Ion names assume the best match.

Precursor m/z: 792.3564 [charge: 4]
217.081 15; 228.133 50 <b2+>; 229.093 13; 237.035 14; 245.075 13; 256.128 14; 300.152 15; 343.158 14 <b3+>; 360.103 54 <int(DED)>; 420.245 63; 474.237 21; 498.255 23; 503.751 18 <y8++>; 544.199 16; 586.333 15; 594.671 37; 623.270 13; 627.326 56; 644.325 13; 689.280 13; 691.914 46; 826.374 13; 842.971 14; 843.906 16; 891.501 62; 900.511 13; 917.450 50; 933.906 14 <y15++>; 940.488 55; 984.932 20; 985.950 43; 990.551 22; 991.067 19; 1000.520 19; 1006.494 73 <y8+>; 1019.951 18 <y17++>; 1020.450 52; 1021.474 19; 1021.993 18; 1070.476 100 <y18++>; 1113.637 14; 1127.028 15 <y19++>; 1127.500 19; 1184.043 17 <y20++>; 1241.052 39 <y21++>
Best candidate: NIDEDVNNLTATTDEEDRDPESQKFDR
Certainty: very likely
Elemental formula: C128H200N38O56
Theoretical neutral mass: 3165.3970 Da
Precursor error: -0.2 ppm
Explained intensity: 32%
Cleavages seen: 9 of 26
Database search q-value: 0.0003
Protein match: Oligopeptide transporter 1 (OPT1, P40897)
Protein positions: 39-65
Taxon: Saccharomyces cerevisiae
Neutral mass: 3165.396 Da

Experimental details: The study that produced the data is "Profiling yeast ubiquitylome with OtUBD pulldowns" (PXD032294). The sample originates from Saccharomyces cerevisiae. Experimental condition: material: whole cell lysate, affinity pulldown eluate; medium: YPD; time: mid-exponential phase. The peptides come from proteins digested with trypsin. Note that the instrument was Q Exactive.